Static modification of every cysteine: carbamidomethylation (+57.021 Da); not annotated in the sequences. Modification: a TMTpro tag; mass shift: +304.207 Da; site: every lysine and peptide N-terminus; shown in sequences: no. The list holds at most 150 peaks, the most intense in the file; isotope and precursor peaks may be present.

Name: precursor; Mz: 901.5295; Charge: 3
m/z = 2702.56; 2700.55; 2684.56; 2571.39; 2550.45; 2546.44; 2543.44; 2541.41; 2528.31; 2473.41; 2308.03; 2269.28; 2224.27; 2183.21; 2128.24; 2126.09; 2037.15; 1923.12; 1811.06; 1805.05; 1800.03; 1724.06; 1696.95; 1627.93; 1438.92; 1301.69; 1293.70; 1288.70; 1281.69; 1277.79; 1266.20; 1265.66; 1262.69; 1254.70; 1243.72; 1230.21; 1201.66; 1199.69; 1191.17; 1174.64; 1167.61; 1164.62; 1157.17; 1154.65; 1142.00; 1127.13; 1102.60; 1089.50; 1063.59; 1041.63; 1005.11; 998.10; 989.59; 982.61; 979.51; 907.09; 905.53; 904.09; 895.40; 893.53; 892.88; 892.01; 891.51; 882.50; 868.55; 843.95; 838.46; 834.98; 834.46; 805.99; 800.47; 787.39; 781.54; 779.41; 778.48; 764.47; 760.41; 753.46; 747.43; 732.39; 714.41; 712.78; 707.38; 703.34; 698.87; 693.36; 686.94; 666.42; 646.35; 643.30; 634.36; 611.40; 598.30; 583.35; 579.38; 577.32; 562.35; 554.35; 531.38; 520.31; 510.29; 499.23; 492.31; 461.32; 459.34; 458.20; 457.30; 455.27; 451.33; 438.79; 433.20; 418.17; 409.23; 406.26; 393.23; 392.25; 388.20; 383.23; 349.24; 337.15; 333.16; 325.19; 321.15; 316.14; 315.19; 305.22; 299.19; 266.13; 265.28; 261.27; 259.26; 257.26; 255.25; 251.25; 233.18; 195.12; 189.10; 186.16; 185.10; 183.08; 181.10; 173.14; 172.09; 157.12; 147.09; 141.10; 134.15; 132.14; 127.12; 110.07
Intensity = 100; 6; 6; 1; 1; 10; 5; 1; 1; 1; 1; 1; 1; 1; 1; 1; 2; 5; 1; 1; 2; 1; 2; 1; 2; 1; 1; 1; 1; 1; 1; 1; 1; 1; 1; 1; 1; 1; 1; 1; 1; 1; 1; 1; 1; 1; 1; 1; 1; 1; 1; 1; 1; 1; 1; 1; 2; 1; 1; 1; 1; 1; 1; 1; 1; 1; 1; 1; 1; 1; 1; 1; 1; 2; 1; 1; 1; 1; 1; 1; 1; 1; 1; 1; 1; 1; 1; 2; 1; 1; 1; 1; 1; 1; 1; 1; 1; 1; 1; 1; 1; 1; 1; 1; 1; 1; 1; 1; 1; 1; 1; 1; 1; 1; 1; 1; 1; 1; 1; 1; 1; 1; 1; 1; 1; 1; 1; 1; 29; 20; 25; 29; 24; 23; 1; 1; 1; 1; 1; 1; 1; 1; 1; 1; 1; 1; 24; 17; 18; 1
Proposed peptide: SQGMALSLGDKINLSQK
Estimated probability: 90%
Elemental formula: C99[13C]21H207N25[15N]6O35S
Monoisotopic mass: 2701.5618 Da
Observed mass: 2701.567 Da
Order taken from the database: G9-D10, N13-L14
Peak labels: 127.12: reporter, 132.14: reporter, 134.15: reporter, 305.22: whole tag, 325.19: y3-17^2, 392.25: b1, 451.33: y1, 492.31: a2, 520.31: b2, 562.35: y2-17, 577.32: b3, 579.38: y2, 666.42: y3, 779.41: b5, 805.99: y9^2, 893.53: y5, 905.53: b12^2, 979.51: b7, 989.59: y6-17, 998.10: y13^2, 1438.92: y7, 1696.95: b11, 1724.06: y10, 1811.06: y11, 2037.15: b14, 2702.56: p

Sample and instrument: Sample source (organism): Cricetulus griseus. Experimental condition: run type: fraction series; strain: CHO-K1 GS; material: cells; extract: tryptic peptides, high pH reversed-phase fraction; fraction: fraction 4. Proteins were digested with trypsin. Spectra were acquired on timsTOF Pro.